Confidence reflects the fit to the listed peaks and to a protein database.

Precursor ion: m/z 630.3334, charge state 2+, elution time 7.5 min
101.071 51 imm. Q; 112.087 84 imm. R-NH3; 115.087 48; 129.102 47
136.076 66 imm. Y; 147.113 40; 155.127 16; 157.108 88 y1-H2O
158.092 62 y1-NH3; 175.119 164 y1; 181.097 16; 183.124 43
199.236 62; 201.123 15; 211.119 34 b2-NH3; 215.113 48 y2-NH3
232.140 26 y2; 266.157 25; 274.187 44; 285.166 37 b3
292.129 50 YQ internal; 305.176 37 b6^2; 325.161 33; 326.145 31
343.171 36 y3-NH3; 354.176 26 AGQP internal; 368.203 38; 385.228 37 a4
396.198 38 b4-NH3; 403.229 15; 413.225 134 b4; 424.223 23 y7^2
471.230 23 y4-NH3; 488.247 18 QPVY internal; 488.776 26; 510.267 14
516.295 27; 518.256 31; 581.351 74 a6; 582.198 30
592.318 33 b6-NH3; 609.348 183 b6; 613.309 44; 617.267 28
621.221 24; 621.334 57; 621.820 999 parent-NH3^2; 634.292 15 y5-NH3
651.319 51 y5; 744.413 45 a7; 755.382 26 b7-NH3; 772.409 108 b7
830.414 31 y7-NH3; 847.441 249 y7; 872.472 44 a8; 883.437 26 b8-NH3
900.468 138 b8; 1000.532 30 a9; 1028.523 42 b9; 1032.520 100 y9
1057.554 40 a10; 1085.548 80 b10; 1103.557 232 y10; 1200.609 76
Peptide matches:
  RAGQPVYQQGR (99%)
Molecular formula: C53H86N20O16 | Error: -0.7 ppm | Intensity explained: 81% | Protein: [F-actin]-monooxygenase MICAL1 (MICAL1, Q8TDZ2) | Residues: 70-80 | Observed mass: 1258.652 Da | Order taken from the database: P5-V6

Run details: Origin (species): Homo sapiens. Conditions of this sample: strain: HEK293; material: cells; extract: total proteome; method: SILAC labelling; fraction: 03. Digestion was done with trypsin. Fragmentation: HCD.